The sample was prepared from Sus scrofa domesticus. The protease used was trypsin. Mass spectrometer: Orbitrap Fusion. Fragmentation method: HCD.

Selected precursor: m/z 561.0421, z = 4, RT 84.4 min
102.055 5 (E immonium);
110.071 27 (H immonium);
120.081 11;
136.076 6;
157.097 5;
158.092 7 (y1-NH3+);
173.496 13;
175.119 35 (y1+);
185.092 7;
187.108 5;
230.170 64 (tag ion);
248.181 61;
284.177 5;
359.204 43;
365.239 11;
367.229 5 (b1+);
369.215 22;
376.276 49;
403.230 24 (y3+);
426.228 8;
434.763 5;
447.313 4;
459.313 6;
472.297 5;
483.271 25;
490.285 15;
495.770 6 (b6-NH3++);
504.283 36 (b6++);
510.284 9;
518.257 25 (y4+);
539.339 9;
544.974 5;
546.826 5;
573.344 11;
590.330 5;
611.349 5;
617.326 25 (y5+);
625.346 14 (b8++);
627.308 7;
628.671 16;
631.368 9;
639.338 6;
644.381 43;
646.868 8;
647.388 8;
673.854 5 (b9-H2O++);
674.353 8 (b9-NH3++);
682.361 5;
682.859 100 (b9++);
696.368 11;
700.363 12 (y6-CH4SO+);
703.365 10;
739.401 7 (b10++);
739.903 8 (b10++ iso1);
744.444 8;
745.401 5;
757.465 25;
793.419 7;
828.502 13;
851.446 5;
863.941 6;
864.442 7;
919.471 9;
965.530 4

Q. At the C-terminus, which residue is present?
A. Arginine, R.

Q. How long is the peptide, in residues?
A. Residue count: 16.

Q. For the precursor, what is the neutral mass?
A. 2240.139 Da [(m/z − 1.00728) × 4].

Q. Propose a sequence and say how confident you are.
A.
- (tmt)-HRLQNEIEDLM(ox)VDVER 0.99

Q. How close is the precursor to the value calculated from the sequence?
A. The theoretical value, m/z 561.0428, yields a relative error of -1.3 ppm.

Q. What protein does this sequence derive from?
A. Myosin-7 (MYH7, P79293), residues 1419 to 1434; the same sequence is also encoded elsewhere (other genes: 22).

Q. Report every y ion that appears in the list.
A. y1, y3, y4 and y5.

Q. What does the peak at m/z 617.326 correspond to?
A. Identity of m/z 617.326: y5+ - the last 5 residues (VDVER), charge 1+.